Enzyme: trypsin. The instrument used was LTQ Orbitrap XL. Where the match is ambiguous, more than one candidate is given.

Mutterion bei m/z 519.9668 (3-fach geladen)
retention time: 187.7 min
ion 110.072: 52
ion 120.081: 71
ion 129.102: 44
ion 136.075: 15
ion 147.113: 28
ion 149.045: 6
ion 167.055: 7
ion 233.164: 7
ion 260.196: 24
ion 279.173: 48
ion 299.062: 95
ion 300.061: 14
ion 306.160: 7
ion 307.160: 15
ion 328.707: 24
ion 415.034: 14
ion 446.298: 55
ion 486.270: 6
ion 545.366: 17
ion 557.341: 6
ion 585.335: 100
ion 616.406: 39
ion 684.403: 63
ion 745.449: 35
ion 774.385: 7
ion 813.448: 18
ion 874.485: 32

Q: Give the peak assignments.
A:
m/z 147.113: y1 +K
m/z 260.196: y2 +I
m/z 446.298: y4 +SV
m/z 545.366: y5 +V
m/z 616.406: y6 +A
m/z 745.449: y7 +E
m/z 874.485: y8 +E
m/z 486.270: b4
m/z 585.335: b5 +V
m/z 684.403: b6 +V
m/z 813.448: b7 +E
m/z 129.102: y1-18
m/z 557.341: a5

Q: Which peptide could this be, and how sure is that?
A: TVREVVEEAVSVIK
Confidence in the match: 99%

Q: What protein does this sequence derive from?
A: Energy-dependent translational throttle protein EttA (ettA, Q88Q24), residues 85 to 98.

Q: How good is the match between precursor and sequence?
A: Theoretical m/z 519.9664; mass error +0.8 ppm.